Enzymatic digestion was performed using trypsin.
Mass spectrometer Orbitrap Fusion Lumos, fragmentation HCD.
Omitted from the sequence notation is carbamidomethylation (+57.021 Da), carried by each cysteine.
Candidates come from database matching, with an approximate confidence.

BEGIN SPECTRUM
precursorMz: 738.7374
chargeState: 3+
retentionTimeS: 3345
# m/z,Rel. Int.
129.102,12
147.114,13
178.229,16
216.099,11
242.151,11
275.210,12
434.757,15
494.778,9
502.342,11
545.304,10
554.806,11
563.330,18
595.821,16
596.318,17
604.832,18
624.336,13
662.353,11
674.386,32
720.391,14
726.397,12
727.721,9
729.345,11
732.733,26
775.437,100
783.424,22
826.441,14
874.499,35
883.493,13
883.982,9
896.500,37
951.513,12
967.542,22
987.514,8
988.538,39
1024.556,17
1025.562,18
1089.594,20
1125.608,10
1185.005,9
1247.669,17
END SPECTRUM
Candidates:
1. AGIAHLYGIAGTTNVTGDQVKK 99%
PTMs: none; Precursor mass error: +4.5 ppm; Explained intensity: 85%; Backbone bonds with an ion: 16 of 21; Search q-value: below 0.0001; Order not shown by the fragments: A1-I3, H5-L6, G17-D18, Q19-V20
Assigned peaks: y1-H2O at 129.10, y1 at 147.11, internal-TN at 216.10, b3 at 242.15, y2 at 275.21, y9 2+ at 494.78, y4 at 502.34, y10 2+ at 545.30, b6 at 563.33, y11 2+ at 595.82, y11 2+ M+1 at 596.32, b13-H2O 2+ at 604.83, y12 2+ at 624.34, y6 at 674.39, b15 2+ at 720.39, b7 at 726.40, p-H2O 3+ at 732.73, y7 at 775.44, b8 at 783.42, y16 2+ at 826.44, y8 at 874.50, b9 at 896.50, y18 2+ at 951.51, b10 at 967.54, y9 at 988.54, b11 at 1024.56, b11 M+1 at 1025.56, y10 at 1089.59, b12 at 1125.61, y12 at 1247.67